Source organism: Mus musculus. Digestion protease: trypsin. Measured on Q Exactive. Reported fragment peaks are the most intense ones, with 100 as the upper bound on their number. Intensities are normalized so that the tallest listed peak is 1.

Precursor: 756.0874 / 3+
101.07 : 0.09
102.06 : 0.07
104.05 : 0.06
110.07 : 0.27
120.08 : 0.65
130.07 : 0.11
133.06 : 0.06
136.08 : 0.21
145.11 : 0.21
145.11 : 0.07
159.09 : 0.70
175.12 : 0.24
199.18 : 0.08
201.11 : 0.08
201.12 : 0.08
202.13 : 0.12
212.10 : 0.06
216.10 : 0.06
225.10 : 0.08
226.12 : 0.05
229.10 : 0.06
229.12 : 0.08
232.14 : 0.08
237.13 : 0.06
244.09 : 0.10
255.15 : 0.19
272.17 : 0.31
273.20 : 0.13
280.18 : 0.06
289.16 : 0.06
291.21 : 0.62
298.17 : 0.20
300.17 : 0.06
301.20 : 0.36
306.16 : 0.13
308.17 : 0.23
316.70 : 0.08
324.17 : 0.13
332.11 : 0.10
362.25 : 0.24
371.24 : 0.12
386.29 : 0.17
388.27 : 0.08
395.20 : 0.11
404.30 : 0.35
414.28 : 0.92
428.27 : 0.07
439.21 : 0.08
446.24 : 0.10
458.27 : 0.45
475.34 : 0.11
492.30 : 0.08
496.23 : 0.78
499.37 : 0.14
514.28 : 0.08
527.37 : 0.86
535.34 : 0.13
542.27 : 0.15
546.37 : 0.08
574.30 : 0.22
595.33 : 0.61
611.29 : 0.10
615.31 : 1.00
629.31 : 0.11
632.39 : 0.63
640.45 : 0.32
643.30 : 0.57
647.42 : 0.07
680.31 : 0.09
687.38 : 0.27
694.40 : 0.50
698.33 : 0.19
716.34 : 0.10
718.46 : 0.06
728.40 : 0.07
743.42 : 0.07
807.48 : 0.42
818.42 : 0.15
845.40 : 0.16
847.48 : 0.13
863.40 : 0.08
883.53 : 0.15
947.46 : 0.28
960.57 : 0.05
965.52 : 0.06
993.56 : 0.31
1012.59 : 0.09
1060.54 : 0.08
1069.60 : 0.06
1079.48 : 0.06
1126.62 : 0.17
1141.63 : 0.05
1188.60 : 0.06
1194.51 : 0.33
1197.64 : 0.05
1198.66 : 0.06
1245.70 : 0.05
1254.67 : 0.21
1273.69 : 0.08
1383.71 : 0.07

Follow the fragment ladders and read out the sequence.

In neutral form, the 3+ precursor at m/z 756.0874 has a mass of 2265.240 Da.

The y ladder begins at 19.018 (water plus a proton) and is read from the C-terminus:
y1 175.12: +156.10 = R
y2 272.17: +97.05 = P
y3 371.24: +99.07 = V
y4 458.27: +87.03 = S
y5 595.33: +137.06 = H
y6 694.40: +99.07 = V
y7 807.48: +113.08 = L/I
y8 993.56: +186.08 = W
y10 1197.64: +204.08 = possibly F + G
y11 1254.67: +57.03 = G
y12 1383.71: +129.04 = E
Taking the last y ion from MH+ leaves 882.54 = an unresolved gap

b series, read from the N-terminus, starting from a proton (1.007):
b1 202.13: +201.12 = G with the terminal +144.10
b2 301.20: +99.07 = V
b3 414.28: +113.08 = L/I
b4 527.37: +113.09 = L/I
b5 640.45: +113.08 = L/I
b7 883.53: +243.08 = possibly D + Q, or E + N
b? 1069.60: +186.07 = possibly W, or A + D, or E + G
b? 1126.62: +57.02 = G
b? 1273.69: +147.07 = F

Sequence with mass gaps: (+144.10)-GVLLL(243.08 Da)EGGFWLVHSVPR. Mass does not tell L from I, so L stands for either.

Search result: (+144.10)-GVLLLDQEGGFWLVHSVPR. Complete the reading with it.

The gap of 243.08 is DQ, calculated 243.086.
Peptide mass: 2265.239 Da (calculated).

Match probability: 0.99
Peaks accounted for: 101.07 is imm(Q) | 102.06 is imm(E) | 110.07 is imm(H) | 120.08 is imm(F) | 145.11 is cleaved tag | 159.09 is imm(W) | 175.12 is y1 | 201.12 is LD-CO internal | 202.13 is b1 | 216.10 is DQ-CO internal | 225.10 is HS internal | 229.12 is LD internal | 237.13 is VH internal | 244.09 is DQ internal | 255.15 is y2-NH3 | 272.17 is y2 | 273.20 is a2 | 289.16 is y5-H2O²⁺ | 298.17 is y5²⁺ | 300.17 is WL internal | 301.20 is b2 | 306.16 is VHS-H2O internal | 324.17 is VHS internal | 371.24 is y3 | 386.29 is a3 | 414.28 is b3 | 458.27 is y4 | 499.37 is a4 | 527.37 is b4 | 595.33 is y5 | 640.45 is b5 | 694.40 is y6 | 807.48 is y7 | 883.53 is b7 | 993.56 is y8 | 1069.60 is b9 | 1126.62 is b10 | 1197.64 is y10 | 1198.66 is y10 13C | 1245.70 is a11 | 1254.67 is y11 | 1273.69 is b11 | 1383.71 is y12